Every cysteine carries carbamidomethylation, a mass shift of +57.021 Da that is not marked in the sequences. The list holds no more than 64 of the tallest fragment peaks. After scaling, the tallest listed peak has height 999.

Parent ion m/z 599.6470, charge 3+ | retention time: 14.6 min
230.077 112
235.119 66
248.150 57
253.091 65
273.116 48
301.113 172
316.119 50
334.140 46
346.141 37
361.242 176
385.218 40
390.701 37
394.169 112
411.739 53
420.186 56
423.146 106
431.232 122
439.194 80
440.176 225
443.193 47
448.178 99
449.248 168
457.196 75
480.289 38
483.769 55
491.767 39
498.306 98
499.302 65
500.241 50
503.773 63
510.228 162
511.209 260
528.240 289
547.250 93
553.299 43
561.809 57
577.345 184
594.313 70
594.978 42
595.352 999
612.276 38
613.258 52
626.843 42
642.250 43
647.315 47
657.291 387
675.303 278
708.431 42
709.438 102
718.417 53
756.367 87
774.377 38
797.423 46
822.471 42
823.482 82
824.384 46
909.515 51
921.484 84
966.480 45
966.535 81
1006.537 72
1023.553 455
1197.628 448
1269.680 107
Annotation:
m/z 361.24: y(3)
m/z 498.31: y(4)
m/z 595.35: y(5)
m/z 708.43: y(6)
m/z 822.47: y(7)
m/z 411.74: y(7)^2
m/z 909.52: y(8)
m/z 966.54: y(9)
m/z 483.77: y(9)^2
m/z 1023.55: y(10)
m/z 561.81: y(11)^2
m/z 1269.68: y(12)
m/z 457.20: b(4)
m/z 528.24: b(5)
m/z 675.30: b(6)
m/z 774.38: b(7)
m/z 480.29: y(4)-18
m/z 577.35: y(5)-18
m/z 1006.54: y(10)-17
m/z 503.77: y(10)-17^2
m/z 553.30: y(11)-17^2
m/z 626.84: y(12)-17^2
m/z 439.19: b(4)-18
m/z 440.18: b(4)-17
m/z 510.23: b(5)-18
m/z 511.21: b(5)-17
m/z 657.29: b(6)-18
m/z 756.37: b(7)-18
m/z 500.24: a(5)
m/z 647.32: a(6)
m/z 230.08: internal-ND
m/z 235.12: internal-PH
m/z 301.11: internal-NDA
m/z 334.14: internal-DAF
m/z 448.18: internal-NDAF
m/z 449.25: internal-IPHT
Peptide: QVNDAFVGGSNIPHTLK
Confidence: 99%
Competing matches: none
Modified residues: none | Chemical formula: C79H125N23O25 | Precursor error: -1.4 ppm | Explained intensity: 71% | Bonds covered: 11 of 16 | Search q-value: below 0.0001 | Source protein: Regulatory protein PHO2 (PHO2, P07269) | Protein positions: 377-393

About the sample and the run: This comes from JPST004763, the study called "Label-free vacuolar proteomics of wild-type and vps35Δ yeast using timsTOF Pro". This sample is of Saccharomyces cerevisiae origin. Cleaved with trypsin. MS instrument: timsTOF Pro.